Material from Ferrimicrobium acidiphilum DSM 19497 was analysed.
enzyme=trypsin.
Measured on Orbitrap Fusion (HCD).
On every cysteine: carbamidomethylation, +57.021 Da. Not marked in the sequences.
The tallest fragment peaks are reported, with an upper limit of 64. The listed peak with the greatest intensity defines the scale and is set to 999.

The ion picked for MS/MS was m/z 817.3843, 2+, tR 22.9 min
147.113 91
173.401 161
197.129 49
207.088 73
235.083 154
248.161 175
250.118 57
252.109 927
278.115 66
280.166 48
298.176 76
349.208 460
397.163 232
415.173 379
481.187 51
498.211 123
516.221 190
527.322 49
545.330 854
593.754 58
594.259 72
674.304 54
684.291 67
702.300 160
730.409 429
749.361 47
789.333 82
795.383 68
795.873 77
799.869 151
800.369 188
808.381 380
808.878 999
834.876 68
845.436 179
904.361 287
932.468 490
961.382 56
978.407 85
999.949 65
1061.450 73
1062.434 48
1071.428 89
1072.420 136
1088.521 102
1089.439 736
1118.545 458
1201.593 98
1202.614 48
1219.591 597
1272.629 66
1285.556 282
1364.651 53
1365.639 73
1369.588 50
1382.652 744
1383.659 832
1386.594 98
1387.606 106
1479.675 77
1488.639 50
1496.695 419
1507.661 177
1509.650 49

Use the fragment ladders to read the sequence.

Precursor at m/z 817.3843 and 2+, hence neutral mass 1632.754 Da.

The y ions, taken from the C-terminus, build up from water plus a proton (19.018):
y1 147.113: +128.095 = K
y2 248.161: +101.048 = T
y3 349.208: +101.047 = T
y5 545.330: +196.122 = a mass that would fit P + V
y7 730.409: +185.079 = a mass that would fit A + N, or G + Q
y8 845.436: +115.027 = D
y9 932.468: +87.032 = S
y10 1118.545: +186.077 = W
y11 1219.591: +101.046 = T
y12 1382.652: +163.061 = Y
y13 1496.695: +114.043 = N
What is left from the last y ion to MH+: 137.07 = H

b ladder as read from the N-terminus, with a proton (1.007) as the base:
b2 252.109: +251.102 = a mass that would fit H + N
b3 415.173: +163.064 = Y
b4 516.221: +101.048 = T
b5 702.300: +186.079 = W
b6 789.333: +87.033 = S
b7 904.361: +115.028 = D
b8 961.382: +57.021 = G
b9 1089.439: +128.057 = Q
b11 1285.556: +196.117 = a mass that would fit P + V
b12 1386.594: +101.038 = T
Between the last b ion and the whole peptide (MH+ - H2O): 229.16 = a mass that would fit K + T

The steps fix HNYTWSDGQ[gap 196.117]TTK, where a mass stands for residues that they leave open.

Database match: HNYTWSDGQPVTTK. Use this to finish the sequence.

Gap 196.117 -> PV (196.121)
Peptide mass: 1632.753 Da (calculated).

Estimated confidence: 99%
Peak identities: 147.11 y1, 197.13 int PV, 235.08 b2-NH3, 248.16 y2, 250.12 int NY-CO, 252.11 b2, 278.12 int NY, 280.17 int PVT-H2O, 298.18 int PVT, 349.21 y3, 397.16 b3-H2O, 415.17 b3, 498.21 b4-H2O, 516.22 b4, 527.32 y5-H2O, 545.33 y5, 593.75 b10++, 594.26 b10++ isotope, 674.30 a5, 684.29 b5-H2O, 702.30 b5, 730.41 y7, 789.33 b6, 808.38 parent-H2O++, 808.88 parent-NH3++, 845.44 y8, 904.36 b7, 932.47 y9, 961.38 b8, 1061.45 a9, 1071.43 b9-H2O, 1072.42 b9-NH3, 1089.44 b9, 1118.55 y10, 1201.59 y11-H2O, 1219.59 y11, 1285.56 b11, 1364.65 y12-H2O, 1365.64 y12-NH3, 1369.59 b12-NH3, 1382.65 y12, 1383.66 y12 isotope, 1386.59 b12, 1387.61 b12 isotope, 1479.68 y13-NH3, 1496.70 y13